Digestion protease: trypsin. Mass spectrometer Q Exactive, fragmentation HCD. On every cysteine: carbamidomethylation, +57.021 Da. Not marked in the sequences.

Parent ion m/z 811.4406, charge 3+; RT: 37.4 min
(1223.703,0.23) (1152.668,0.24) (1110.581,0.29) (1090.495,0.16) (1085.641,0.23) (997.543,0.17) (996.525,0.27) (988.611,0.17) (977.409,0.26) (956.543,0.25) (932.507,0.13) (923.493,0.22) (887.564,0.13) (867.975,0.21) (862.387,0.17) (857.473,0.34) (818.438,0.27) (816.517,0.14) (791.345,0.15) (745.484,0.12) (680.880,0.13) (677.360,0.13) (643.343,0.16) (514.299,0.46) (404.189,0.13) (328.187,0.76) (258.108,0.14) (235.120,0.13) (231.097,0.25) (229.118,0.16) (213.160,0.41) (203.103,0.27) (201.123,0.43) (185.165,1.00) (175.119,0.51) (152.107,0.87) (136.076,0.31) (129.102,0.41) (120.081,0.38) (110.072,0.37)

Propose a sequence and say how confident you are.
LVDIEQVSSTHAK[Crotonyl]VTLEPLER [0.99]

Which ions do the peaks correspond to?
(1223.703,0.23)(y(10)) (1152.668,0.24)(y(9)) (1110.581,0.29)(y(19)++) (1090.495,0.16)(none) (1085.641,0.23)(none) (997.543,0.17)(none) (996.525,0.27)(y(17)++) (988.611,0.17)(none) (977.409,0.26)(none) (956.543,0.25)(y(8)) (932.507,0.13)(none) (923.493,0.22)(y(16)-NH3++) (887.564,0.13)(none) (867.975,0.21)(y(15)++) (862.387,0.17)(none) (857.473,0.34)(y(7)) (818.438,0.27)(y(14)++) (816.517,0.14)(none) (791.345,0.15)(none) (745.484,0.12)(none) (680.880,0.13)(y(11)++) (677.360,0.13)(none) (643.343,0.16)(y(5)) (514.299,0.46)(y(4)) (404.189,0.13)(none) (328.187,0.76)(b(3)) (258.108,0.14)(internal EQ) (235.120,0.13)(none) (231.097,0.25)(none) (229.118,0.16)(internal DI) (213.160,0.41)(b(2)) (203.103,0.27)(none) (201.123,0.43)(internal VT) (185.165,1.00)(a(2)) (175.119,0.51)(y(1)) (152.107,0.87)(none) (136.076,0.31)(none) (129.102,0.41)(none) (120.081,0.38)(none) (110.072,0.37)(immonium H)

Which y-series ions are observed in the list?
y1, y4, y5, y7, y8, y9, y10, y11, y14, y15, y17 and y19.

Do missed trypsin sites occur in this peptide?
None were missed.

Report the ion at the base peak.
The identity of the m/z 185.165 peak is a(2): the first 2 residues (LV), charge 1+, minus CO.